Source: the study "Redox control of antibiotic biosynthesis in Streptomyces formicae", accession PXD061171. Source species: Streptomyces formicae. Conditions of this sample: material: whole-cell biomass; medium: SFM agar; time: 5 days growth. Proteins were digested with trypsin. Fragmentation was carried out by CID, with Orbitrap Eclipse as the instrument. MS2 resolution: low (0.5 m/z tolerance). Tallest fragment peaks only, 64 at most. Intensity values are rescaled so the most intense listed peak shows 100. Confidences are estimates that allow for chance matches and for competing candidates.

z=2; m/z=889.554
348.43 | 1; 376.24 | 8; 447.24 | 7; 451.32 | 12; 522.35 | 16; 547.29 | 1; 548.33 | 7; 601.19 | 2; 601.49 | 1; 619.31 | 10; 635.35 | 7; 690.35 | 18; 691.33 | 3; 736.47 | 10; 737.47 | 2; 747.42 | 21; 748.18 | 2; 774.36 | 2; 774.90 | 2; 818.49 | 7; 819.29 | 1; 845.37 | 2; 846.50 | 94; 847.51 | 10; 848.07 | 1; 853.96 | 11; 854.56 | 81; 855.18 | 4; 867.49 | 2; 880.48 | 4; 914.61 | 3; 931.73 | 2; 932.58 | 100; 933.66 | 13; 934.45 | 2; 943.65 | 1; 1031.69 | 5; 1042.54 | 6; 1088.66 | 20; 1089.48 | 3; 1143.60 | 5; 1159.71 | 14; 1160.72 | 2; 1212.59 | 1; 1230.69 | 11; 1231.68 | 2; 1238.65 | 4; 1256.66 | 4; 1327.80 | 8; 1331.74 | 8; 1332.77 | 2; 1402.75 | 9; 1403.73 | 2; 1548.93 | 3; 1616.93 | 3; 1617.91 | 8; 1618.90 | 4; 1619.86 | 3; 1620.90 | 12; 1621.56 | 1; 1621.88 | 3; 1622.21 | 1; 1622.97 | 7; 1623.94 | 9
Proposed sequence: [+304.2071]-AATAAGVPVTIAK[+304.2071] 99%
Modifications: a TMTpro tag on the N-terminus and a TMTpro tag on K13; Elemental formula: C68[13C]14H142N16[15N]4O22; Calculated mass: 1777.0959 Da; Explained intensity: 71%; Backbone bonds with an ion: 11 of 12; Source protein: Phosphocarrier protein HPr (KY5_5977c, A0A291QHS7); Location: 25-37; Organism: Streptomyces formicae; Neutral mass: 1777.093 Da; Order not shown by the fragments: P8-V9
Ions assigned: 451.32 -> y1 +K[+304.2071], 522.35 -> y2 +A, 635.35 -> y3 +I, 736.47 -> y4 +T, 932.58 -> y6 +PV, 1031.69 -> y7 +V, 1088.66 -> y8 +G, 1159.71 -> y9 +A, 1230.69 -> y10 +A, 1331.74 -> y11 +T, 1402.75 -> y12 +A, 376.24 -> b1 +[+304.2071]-A, 447.24 -> b2 +A, 548.33 -> b3 +T, 619.31 -> b4 +A, 690.35 -> b5 +A, 747.42 -> b6 +G, 846.50 -> b7 +V, 1042.54 -> b9 +PV, 1143.60 -> b10 +T, 1256.66 -> b11 +I, 1327.80 -> b12 +A, 914.61 -> y6-H2O, 1238.65 -> b11-H2O, 880.48 -> prec-H2O²⁺, 691.33 -> b5 iso1, 737.47 -> y4 iso1, 847.51 -> b7 iso1, 933.66 -> y6 iso1, 1089.48 -> y8 iso1, 1160.72 -> y9 iso1, 1231.68 -> y10 iso1, 1332.77 -> y11 iso1, 1403.73 -> y12 iso1